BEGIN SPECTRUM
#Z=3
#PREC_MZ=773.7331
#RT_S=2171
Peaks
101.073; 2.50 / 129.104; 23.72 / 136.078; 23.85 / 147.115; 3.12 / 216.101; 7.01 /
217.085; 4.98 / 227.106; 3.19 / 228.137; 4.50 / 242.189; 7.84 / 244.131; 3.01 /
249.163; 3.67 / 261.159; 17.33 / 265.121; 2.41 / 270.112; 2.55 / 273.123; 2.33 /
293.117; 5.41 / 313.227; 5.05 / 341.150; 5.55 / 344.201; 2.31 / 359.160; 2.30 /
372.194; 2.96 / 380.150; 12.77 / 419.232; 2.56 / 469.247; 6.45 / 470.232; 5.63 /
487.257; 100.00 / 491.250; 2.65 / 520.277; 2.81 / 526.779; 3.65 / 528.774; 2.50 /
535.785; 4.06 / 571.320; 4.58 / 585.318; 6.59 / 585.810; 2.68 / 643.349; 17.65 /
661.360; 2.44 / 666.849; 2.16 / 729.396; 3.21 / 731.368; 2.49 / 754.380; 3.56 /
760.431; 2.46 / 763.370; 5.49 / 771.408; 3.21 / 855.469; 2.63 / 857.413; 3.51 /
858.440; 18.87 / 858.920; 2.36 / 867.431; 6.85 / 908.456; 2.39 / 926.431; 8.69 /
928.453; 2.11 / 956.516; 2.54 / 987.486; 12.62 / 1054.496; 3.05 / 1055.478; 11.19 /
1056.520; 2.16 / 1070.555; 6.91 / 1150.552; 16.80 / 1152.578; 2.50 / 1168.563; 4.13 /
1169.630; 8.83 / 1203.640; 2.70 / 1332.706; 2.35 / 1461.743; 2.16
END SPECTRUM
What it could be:
#1 IKAPGDTTATNVYESQGVPENK: 0.99
Formula: C99H159N27O37 | Matched intensity: 82% | Bonds covered: 14 of 21 | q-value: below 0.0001 | Precursor neutral mass: 2318.177 Da
Assignments:
y(1)	147.115
y(2)	261.159
y(4)	487.257
y(4)^2+	244.131
y(6)	643.349
y(7)	771.408
y(8)	858.440
y(9)	987.486
y(10)	1150.552
b(2)	242.189
b(3)	313.227
b(9)	855.469
b(10)	956.516
b(11)	1070.555
b(11)^2+	535.785
b(12)	1169.630
b(12)^2+	585.318
b(13)	1332.706
b(13)^2+	666.849
b(14)	1461.743
b(14)^2+	731.368
b(17)^2+	867.431
y(1)-H2O	129.104
y(3)-H2O	372.194
y(4)-H2O	469.247
y(4)-NH3	470.232
y(7)-NH3	754.380
b(9)-H2O^2+	419.232
b(11)-H2O^2+	526.779
b(17)-NH3^2+	858.920
b(18)-NH3^2+	908.456
internal-TN	216.101
internal-DT	217.085
internal-PE	227.106
internal-YE-CO	265.121
internal-PGD	270.112
internal-SQG	273.123
internal-YE	293.117
internal-PEN	341.150
internal-YES	380.150
imm(Q)	101.073
imm(Y)	136.078

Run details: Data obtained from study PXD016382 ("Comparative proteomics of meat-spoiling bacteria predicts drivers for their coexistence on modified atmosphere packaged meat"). The sample: material: bacterial cells; medium: meat simulation medium; time: exponential growth phase. Protein cleavage by trypsin. How were the spectra acquired? On Q Exactive HF-X, using HCD.